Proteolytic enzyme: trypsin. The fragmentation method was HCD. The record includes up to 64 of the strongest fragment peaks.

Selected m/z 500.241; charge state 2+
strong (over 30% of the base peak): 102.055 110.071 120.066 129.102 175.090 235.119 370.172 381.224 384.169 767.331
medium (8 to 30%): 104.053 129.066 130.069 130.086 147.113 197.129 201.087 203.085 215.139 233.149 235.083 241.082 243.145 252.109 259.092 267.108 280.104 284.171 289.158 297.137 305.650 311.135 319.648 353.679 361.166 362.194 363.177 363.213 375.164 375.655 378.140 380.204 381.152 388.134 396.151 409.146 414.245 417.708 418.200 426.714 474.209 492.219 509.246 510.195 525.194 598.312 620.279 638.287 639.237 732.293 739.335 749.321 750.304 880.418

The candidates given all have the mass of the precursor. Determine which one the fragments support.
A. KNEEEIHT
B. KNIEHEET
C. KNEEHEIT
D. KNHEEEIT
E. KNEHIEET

D
The b and y ions that match come to 3 for A, 3 for B, 9 for C, 12 for D and 4 for E.

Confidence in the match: 99%
Fragment matches:
y1-H2O: 102.055
H immonium: 110.071
y1: 120.066
y2-H2O: 215.139
y2: 233.149
int. EE-H2O: 241.082
b2: 243.145
int. NH: 252.109
int. EE: 259.092
int. HE: 267.108
b5-NH3++: 311.135
b5++: 319.648
y3: 362.194
b3-NH3: 363.177
b6-H2O++: 375.164
b6-NH3++: 375.655
int. HEE-H2O: 378.140
b3: 380.204
int. NHE: 381.152
b6++: 384.169
int. EEE: 388.134
int. HEE: 396.151
b4-NH3: 492.219
b4: 509.246
int. NHEE: 510.195
int. HEEE: 525.194
y5: 620.279
b5: 638.287
a6: 739.335
b6-H2O: 749.321
b6-NH3: 750.304
b6: 767.331
b7: 880.418